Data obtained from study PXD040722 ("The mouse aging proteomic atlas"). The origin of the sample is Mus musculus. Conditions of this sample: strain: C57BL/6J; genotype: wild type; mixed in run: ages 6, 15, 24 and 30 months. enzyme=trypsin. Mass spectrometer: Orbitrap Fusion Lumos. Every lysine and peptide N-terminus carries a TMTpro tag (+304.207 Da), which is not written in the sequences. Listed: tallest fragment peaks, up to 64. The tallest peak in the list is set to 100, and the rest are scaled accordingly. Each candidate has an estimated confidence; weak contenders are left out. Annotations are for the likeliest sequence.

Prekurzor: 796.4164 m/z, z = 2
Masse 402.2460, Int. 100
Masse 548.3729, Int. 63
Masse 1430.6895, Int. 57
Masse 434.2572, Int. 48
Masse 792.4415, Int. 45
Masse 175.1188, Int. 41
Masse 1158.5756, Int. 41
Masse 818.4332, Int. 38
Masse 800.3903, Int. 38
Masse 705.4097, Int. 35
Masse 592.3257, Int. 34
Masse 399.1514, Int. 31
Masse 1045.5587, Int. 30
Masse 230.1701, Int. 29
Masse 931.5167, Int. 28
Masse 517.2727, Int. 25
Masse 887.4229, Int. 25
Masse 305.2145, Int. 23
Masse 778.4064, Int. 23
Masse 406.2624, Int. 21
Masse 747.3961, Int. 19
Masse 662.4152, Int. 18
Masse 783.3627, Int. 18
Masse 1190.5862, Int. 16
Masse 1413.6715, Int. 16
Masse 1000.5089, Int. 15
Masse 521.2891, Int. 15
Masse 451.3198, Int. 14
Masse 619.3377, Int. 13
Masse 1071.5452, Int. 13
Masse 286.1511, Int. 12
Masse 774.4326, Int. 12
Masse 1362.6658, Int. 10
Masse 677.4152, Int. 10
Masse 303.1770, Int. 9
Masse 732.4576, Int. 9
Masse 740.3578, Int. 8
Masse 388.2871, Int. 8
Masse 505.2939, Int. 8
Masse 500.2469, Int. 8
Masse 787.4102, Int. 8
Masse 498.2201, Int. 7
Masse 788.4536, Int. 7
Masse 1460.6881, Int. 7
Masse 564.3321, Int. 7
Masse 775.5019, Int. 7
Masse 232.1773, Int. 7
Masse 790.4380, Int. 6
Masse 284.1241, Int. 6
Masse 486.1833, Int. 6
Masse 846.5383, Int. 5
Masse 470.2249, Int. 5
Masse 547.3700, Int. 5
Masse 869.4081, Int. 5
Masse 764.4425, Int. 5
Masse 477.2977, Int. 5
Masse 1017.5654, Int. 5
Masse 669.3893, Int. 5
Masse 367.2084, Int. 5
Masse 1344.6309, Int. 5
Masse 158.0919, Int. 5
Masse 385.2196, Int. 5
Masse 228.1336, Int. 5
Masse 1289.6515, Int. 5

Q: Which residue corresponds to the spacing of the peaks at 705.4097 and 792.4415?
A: The interval measures 87.0318 and matches serine (S), residue mass 87.0320.

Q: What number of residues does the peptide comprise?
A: Its length is 12 residues.

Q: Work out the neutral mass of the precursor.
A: The m/z less the proton mass (1.00728), all multiplied by 2, is 1590.818 Da.

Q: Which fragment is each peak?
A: 158.0919 y1-NH3, 175.1188 y1, 228.1336 internal-VQ, 284.1241 internal-PGE, 286.1511 y2-NH3, 303.1770 y2, 305.2145 intact tag, 385.2196 y3-NH3, 399.1514 internal-PGED, 402.2460 y3, 406.2624 a1, 434.2572 b1, 498.2201 internal-PGEDV, 500.2469 y4-NH3, 517.2727 y4, 521.2891 b2, 564.3321 a3, 592.3257 b3, 677.4152 a4, 705.4097 b4, 764.4425 a5, 774.4326 b5-H2O, 783.3627 y7-NH3, 787.4102 precursor-H2O²⁺, 792.4415 b5, 800.3903 y7, 869.4081 y8-H2O, 887.4229 y8, 1000.5089 y9, 1071.5452 y10, 1158.5756 y11, 1190.5862 b9, 1289.6515 b10

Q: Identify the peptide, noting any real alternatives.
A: ESALSPGEDVQR, near certain, 99%